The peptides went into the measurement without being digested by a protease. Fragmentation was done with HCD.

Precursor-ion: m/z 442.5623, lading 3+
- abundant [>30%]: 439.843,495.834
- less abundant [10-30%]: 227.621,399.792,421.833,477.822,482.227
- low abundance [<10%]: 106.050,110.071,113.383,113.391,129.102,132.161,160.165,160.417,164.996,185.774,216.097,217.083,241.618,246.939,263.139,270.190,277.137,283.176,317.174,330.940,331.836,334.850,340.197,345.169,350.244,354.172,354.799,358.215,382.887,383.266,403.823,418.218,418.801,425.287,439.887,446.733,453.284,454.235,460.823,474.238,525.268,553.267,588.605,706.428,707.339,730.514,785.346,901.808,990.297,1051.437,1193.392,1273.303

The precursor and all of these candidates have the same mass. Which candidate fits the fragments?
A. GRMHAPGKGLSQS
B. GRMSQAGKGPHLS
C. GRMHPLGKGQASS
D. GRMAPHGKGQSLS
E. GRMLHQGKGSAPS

A, i.e. GRMHAPGKGLSQS. Matched b and y ions stand at 10 for A, 2 for B, 4 for C, 6 for D and 2 for E.

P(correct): 99%
Fragment matches:
b4	482.227
b4²⁺	241.618
b5	553.267
imm. H	110.071
a5	525.268
y1	106.050
b9²⁺	446.733
a4	454.235
a3	317.174
y2-H2O	216.097
b3	345.169
y2-NH3	217.083
b7	707.339
b5²⁺	277.137
b7²⁺	354.172
b8²⁺	418.218